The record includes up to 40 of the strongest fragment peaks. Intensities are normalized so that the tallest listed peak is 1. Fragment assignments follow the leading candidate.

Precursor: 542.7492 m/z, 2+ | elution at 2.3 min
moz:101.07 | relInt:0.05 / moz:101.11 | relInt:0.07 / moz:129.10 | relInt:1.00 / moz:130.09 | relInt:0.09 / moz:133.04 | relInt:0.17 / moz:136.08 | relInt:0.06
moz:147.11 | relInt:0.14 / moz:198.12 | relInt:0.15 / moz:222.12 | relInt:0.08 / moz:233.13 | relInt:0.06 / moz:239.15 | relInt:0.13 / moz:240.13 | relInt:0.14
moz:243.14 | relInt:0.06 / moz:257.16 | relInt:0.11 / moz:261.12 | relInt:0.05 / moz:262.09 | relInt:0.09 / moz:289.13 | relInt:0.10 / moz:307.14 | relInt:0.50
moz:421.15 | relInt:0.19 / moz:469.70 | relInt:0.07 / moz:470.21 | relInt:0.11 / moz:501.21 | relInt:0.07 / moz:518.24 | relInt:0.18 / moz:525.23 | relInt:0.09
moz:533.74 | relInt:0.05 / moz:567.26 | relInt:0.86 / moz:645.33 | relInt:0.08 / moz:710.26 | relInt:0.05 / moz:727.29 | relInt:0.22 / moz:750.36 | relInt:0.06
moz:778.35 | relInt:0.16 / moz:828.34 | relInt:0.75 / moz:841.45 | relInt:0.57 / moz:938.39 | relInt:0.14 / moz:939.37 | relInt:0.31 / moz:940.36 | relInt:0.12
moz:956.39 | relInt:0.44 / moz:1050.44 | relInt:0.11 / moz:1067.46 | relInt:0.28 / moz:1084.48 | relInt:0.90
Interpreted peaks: 147.11 -> y1 +K | 307.14 -> y2 +C(cam) | 470.21 -> y3 +Y | 567.26 -> y4 +P | 727.29 -> y5 +C(cam) | 828.34 -> y6 +T | 956.39 -> y7 +Q | 257.16 -> b2 +KQ | 518.24 -> b4 +TC(cam) | 778.35 -> b6 +PY | 938.39 -> b7 +C(cam) | 469.70 -> b7 2+ | 129.10 -> y1-H2O | 130.09 -> y1-NH3 | 289.13 -> y2-H2O | 710.26 -> y5-NH3 | 939.37 -> y7-NH3 | 239.15 -> b2-H2O | 240.13 -> b2-NH3 | 501.21 -> b4-NH3 | 101.11 -> a1 | 750.36 -> a6 | 533.74 -> precursor-H2O 2+ | 233.13 -> int. PY-CO | 261.12 -> int. PY | 262.09 -> int. TC(cam) | 421.15 -> int. C(cam)PY | 101.07 -> Q immonium | 133.04 -> C(cam) immonium | 136.08 -> Y immonium
Rank 1: KQTC(cam)PYC(cam)K (confidence 99%)
Mods: carbamidomethylation on C4 and carbamidomethylation on C7
Molecular formula: C45H73N13O14S2
Calculated mass: 1083.4841 Da
Mass error: -0.3 ppm
Explained intensity: 72%
Bonds covered: 7 of 7
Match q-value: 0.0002
Order not fixed by the main ion series: none

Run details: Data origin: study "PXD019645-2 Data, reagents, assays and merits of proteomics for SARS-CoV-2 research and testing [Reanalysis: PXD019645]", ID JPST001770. Proteolysis: trypsin. Instrument = Orbitrap Fusion Lumos.